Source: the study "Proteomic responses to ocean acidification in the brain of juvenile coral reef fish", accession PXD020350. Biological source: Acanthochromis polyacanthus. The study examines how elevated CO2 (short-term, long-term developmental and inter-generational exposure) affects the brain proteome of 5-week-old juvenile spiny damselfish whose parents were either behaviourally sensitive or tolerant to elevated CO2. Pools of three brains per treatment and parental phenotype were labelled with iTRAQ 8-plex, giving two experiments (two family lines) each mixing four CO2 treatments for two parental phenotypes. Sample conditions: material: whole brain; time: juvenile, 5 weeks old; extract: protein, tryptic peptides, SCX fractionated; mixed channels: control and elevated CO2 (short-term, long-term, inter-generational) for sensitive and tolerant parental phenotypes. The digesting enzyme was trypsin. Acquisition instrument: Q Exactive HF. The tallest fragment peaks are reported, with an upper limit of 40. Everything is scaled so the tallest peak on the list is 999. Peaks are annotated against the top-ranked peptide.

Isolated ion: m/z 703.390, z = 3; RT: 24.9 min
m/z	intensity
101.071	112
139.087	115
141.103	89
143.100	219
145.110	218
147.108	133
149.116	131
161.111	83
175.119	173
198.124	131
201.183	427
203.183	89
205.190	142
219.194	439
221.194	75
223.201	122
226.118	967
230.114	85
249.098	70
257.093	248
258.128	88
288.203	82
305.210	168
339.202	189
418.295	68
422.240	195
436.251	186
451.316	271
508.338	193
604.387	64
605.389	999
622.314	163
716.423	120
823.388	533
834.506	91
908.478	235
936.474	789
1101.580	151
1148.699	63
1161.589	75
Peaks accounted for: 451.316 (y1) | 508.338 (y2) | 605.389 (y3) | 436.251 (b1) | 622.314 (b3) | 823.388 (b6) | 936.474 (b7) | 1161.589 (b9) | 716.423 (y4-NH3) | 908.478 (a7) | 339.202 (LPQ internal) | 101.071 (imm(Q)) | 305.210 (intact tag)
Best hit: [iTRAQ8plex]-MADSGGLPQLTQPGK[iTRAQ8plex]
Confidence: 99%
Next best: none close
Elemental formula: C77[13C]14H154N24[15N]2O28S
Monoisotopic mass: 2107.1557 Da
Bond coverage: 8 of 14
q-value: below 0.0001
Order not shown by the fragments: A2-D3, S4-G6, P8-Q9, L10-Q12